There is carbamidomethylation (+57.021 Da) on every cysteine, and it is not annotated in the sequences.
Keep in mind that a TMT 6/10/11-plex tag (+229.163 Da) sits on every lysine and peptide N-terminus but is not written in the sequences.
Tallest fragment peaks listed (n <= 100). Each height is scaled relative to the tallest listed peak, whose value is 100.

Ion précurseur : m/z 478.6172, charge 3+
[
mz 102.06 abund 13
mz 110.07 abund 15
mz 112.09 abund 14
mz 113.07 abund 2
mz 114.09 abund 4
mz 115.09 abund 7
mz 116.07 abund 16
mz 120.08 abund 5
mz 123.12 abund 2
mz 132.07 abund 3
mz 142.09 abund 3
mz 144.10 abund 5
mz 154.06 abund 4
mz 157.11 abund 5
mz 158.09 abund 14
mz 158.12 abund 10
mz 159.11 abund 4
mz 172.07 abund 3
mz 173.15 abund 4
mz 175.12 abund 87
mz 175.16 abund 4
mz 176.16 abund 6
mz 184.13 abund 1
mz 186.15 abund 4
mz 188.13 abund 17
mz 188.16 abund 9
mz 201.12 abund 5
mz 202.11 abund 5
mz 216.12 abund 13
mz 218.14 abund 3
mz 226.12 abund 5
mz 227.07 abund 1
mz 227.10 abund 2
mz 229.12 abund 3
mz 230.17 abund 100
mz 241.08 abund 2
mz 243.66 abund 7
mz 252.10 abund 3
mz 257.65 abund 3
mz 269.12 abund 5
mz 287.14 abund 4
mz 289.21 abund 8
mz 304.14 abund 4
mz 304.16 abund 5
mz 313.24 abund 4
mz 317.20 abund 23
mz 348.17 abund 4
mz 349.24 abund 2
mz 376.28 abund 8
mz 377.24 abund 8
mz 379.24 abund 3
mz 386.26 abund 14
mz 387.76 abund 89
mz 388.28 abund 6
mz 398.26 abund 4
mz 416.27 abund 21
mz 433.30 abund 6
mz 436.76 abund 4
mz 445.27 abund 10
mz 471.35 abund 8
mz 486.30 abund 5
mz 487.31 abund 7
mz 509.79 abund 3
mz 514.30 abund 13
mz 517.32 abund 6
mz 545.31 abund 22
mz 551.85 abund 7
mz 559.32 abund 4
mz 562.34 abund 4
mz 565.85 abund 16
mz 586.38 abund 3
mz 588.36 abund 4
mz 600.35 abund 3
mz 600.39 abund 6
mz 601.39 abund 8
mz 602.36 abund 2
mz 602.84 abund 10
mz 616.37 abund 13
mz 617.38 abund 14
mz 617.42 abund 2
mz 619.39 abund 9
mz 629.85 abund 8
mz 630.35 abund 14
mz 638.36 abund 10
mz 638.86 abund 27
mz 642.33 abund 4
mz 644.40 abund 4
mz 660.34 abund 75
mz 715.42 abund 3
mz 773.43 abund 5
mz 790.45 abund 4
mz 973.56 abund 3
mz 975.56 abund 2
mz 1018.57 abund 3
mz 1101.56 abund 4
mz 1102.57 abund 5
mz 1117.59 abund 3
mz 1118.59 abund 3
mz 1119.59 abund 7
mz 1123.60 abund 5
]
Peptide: SVEDLKER - 99%
PTMs: only the fixed ones
Formula: C56[13C]8H110N14[15N]2O20
Explained intensity: 59%
Cleavages seen: 7 of 7
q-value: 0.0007
Species: Mus musculus
Order not shown by the fragments: none
Fragment matches: 175.12 [y1]; 304.16 [y2]; 387.76 [y4(2+)]; 445.27 [y5(2+)]; 1018.57 [y6]; 509.79 [y6(2+)]; 559.32 [y7(2+)]; 317.20 [b1]; 416.27 [b2]; 545.31 [b3]; 660.34 [b4]; 773.43 [b5]; 565.85 [b6(2+)]; 157.11 [y1-H2O]; 158.09 [y1-NH3]; 287.14 [y2-NH3]; 644.40 [y3-NH3]; 379.24 [y4-NH3(2+)]; 436.76 [y5-NH3(2+)]; 398.26 [b2-H2O]; 642.33 [b4-H2O]; 289.21 [a1]; 388.28 [a2]; 517.32 [a3]; 201.12 [internal VE-CO]; 229.12 [internal VE]; 471.35 [internal LK]; 487.31 [internal KE]; 586.38 [internal DLK]; 600.39 [internal LKE]; 715.42 [internal EDLK]; 102.06 [imm E]; 112.09 [imm R-NH3]; 230.17 [tag ion]

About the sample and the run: Biological source: Mus musculus. Sample conditions: strain: C57BL/6 background; material: tibialis anterior muscle; health: mixed: healthy and Duchenne muscular dystrophy models; time: 16 weeks of age; multiplexed genotypes: wild type, mdx, mdx52 (3 mice each); fraction: IEF fraction 62. For digestion, trypsin was used. Which instrument and fragmentation? Q Exactive and HCD.